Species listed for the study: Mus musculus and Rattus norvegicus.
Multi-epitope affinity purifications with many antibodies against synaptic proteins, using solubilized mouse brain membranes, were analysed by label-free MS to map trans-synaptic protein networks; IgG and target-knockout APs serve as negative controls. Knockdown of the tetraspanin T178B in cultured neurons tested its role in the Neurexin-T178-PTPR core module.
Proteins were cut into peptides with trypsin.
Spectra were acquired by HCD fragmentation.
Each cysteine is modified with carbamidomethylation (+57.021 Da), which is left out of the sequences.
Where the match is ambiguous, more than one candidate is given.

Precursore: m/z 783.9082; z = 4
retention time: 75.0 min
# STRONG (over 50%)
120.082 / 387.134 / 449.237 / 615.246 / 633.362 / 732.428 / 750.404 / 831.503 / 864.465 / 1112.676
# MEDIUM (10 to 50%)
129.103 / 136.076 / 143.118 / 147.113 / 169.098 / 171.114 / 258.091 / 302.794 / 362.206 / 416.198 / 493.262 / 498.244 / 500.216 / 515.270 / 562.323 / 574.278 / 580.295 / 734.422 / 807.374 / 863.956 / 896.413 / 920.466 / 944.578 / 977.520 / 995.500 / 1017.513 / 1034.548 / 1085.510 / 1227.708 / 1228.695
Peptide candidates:
  VAMNVYELSSAAGLPCEIDPALVVALSSQK (prob. 0.99)
Molecular formula: C137H226N34O45S2
Monoisotopic mass: 3131.5883 Da
Precursor error: +4.9 ppm
Share of listed intensity explained: 67%
Bonds covered: 16 of 29
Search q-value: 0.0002
Annotated peaks:
147.113,y1+
362.206,y3+
449.237,y4+
562.323,y5+
633.362,y6+
732.428,y7+
831.503,y8+
944.578,y9+
1112.676,y11+
1227.708,y12+
863.956,y16++
171.114,b2+
416.198,b4+
515.270,b5+
807.374,b7+
920.466,b8+
129.103,y1-H2O+
498.244,b5-NH3+
143.118,a2+
169.098,PA internal
258.091,PC internal
387.134,PCE internal
615.246,PCEID internal
136.076,Imm-Y
864.465,y16++ 13C
Likely interfering peptide: GLGSDLDSSLASLVGNLGISGTTSK/3 at m/z 783.75, with y5+ 493.262, y6+ 580.295, y8+ 750.404, y11+ 1034.548